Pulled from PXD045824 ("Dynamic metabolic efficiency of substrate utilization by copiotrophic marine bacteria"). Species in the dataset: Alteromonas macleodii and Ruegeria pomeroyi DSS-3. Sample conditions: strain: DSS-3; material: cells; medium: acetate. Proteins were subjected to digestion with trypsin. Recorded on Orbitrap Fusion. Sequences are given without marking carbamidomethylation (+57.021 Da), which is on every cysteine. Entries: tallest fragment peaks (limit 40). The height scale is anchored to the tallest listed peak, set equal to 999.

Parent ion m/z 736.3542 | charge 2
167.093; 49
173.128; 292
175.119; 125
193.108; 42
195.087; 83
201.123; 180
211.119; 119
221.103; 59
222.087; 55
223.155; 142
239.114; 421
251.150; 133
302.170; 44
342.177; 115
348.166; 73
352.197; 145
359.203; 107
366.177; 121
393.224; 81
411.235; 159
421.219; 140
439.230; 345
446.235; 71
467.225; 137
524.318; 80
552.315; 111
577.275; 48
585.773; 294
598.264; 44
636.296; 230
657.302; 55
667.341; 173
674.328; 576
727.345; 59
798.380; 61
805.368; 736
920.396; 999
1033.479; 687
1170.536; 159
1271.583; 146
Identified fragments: {"a2": 173.128, "y1": 175.119, "b2": 201.123, "int. TH-CO": 211.119, "int. TH-H2O": 221.103, "int. HI-CO": 223.155, "int. TH": 239.114, "int. HI": 251.150, "b3": 302.170, "y3-NH3": 342.177, "int. THI": 352.197, "y3": 359.203, "int. HID": 366.177, "a4": 411.235, "b4-H2O": 421.219, "b4": 439.230, "y4": 446.235, "int. THID": 467.225, "a5": 524.318, "b5": 552.315, "y5": 577.275, "y10++": 585.773, "y11++": 636.296, "y6-NH3": 657.302, "b6": 667.341, "y6": 674.328, "prec-H2O++": 727.345, "b7": 798.380, "y7": 805.368, "y8": 920.396, "y9": 1033.479, "y10": 1170.536, "y11": 1271.583}
Candidates, best first:
- TVTHIDMPMSPSR | secure
Modifications: none | Error: -1.4 ppm | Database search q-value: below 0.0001 | From protein: Carbon monoxide dehydrogenase, large subunit (coxL-1, Q5LT95) | Species: Ruegeria pomeroyi | Precursor neutral mass: 1470.694 Da | Stretches of unproven order: T1-V2, P11-S12